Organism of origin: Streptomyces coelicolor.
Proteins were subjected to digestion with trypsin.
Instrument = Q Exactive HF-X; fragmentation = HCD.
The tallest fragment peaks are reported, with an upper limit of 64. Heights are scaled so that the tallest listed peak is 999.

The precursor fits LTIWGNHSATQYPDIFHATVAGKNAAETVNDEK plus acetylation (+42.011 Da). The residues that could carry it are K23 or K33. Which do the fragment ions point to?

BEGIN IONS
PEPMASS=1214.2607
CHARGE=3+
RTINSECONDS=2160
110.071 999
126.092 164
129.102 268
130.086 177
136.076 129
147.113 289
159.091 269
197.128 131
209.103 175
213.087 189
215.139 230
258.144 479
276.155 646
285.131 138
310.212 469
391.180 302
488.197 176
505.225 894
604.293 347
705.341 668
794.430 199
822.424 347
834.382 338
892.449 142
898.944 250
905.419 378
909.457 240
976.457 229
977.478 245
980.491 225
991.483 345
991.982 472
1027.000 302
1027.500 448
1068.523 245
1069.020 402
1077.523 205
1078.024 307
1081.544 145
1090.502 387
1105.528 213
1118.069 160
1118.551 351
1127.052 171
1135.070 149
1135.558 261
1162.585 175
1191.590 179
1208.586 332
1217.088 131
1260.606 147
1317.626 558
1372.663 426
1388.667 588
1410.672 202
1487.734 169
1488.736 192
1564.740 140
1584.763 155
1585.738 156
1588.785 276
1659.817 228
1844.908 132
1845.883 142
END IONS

The site turns out to be K23: LTIWGNHSATQYPDIFHATVAGK(+42.01)NAAETVNDEK. Ion evidence (y2 at 276.155, y4 at 505.225 and y6 at 705.341) fits K23, not K33.

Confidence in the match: almost certain
What each peak is: 110.071 -> H immonium | 126.092 -> K(ac)-NH3 immonium | 129.102 -> y1-H2O | 130.086 -> y1-NH3 | 136.076 -> Y immonium | 147.113 -> y1 | 159.091 -> W immonium | 197.128 -> b2-H2O | 209.103 -> int(HA) | 213.087 -> int(PD) | 215.139 -> b2 | 258.144 -> y2-H2O | 276.155 -> y2 | 310.212 -> b3-H2O | 391.180 -> y3 | 488.197 -> y4-NH3 | 505.225 -> y4 | 604.293 -> y5 | 705.341 -> y6 | 794.430 -> a7 | 822.424 -> b7 | 834.382 -> y7 | 898.944 -> y17++ | 905.419 -> y8 | 909.457 -> b8 | 976.457 -> y9 | 980.491 -> b9 | 991.483 -> b17++ | 991.982 -> b17++ iso1 | 1027.000 -> b18++ | 1027.500 -> b18++ iso1 | 1068.523 -> b19-H2O++ | 1069.020 -> b19-H2O++ iso1 | 1077.523 -> b19++ | 1078.024 -> y20-NH3++ | 1081.544 -> b10 | 1090.502 -> y10 | 1118.551 -> b20-NH3++ | 1127.052 -> b20++ | 1162.585 -> b21++ | 1191.590 -> b11-H2O | 1208.586 -> p-NH3+++ | 1260.606 -> y11 | 1317.626 -> y12 | 1372.663 -> b12 | 1388.667 -> y13 | 1487.734 -> y14 | 1488.736 -> y14 iso1 | 1588.785 -> y15 | 1659.817 -> y16 | 1844.908 -> b16